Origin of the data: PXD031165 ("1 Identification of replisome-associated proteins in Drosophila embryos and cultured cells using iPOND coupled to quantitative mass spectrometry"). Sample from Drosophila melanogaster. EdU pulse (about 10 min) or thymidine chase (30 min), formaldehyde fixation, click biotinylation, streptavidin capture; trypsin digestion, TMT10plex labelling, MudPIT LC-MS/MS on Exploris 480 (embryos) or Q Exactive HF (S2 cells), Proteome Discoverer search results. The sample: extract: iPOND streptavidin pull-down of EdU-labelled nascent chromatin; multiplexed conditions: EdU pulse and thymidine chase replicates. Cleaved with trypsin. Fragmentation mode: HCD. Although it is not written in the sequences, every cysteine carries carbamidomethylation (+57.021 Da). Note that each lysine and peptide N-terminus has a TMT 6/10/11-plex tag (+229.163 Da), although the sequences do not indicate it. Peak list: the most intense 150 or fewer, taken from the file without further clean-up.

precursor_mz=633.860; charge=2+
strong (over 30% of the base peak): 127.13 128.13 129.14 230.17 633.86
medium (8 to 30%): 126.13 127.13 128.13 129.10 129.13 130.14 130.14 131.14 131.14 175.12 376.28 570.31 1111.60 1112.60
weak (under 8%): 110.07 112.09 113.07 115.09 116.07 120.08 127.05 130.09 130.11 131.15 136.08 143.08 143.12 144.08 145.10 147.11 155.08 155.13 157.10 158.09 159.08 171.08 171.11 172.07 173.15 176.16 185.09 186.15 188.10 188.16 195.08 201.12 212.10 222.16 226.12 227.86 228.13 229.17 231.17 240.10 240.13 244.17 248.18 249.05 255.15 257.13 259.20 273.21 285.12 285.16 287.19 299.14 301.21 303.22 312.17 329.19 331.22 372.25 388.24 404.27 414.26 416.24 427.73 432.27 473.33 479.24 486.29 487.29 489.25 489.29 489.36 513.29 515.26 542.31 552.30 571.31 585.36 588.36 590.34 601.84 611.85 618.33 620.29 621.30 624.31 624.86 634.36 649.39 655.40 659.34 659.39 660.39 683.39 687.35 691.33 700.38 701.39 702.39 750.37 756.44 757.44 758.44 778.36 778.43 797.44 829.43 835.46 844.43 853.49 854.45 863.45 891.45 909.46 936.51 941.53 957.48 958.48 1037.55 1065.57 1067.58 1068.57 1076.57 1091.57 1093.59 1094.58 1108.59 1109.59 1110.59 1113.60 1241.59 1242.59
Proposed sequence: TTGECLK
Estimated confidence: near certain, 99%
Next best: none in contention
Modified residues: only the fixed ones
Calculated monoisotopic mass: 1265.7055 Da
Intensity explained: 64%
Bonds covered: 6 of 6
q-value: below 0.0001
Labelled peaks: 376.28 y1; 489.36 y2; 649.39 y3; 778.43 y4; 835.46 y5; 936.51 y6; 331.22 b1; 432.27 b2; 489.29 b3; 618.33 b4; 778.36 b5; 891.45 b6; 414.26 b2-H2O; 303.22 a1; 404.27 a2; 590.34 a4; 750.37 a5; 863.45 a6; 624.86 p-H2O^2; 633.86 p^2; 230.17 whole tag; 126.13 reporter; 127.13 reporter; 127.13 reporter; 128.13 reporter; 128.13 reporter; 129.13 reporter; 129.14 reporter; 130.14 reporter; 130.14 reporter; 131.14 reporter; 131.14 reporter; 131.15 reporter; 231.17 whole tag M+1; 634.36 p^2 M+1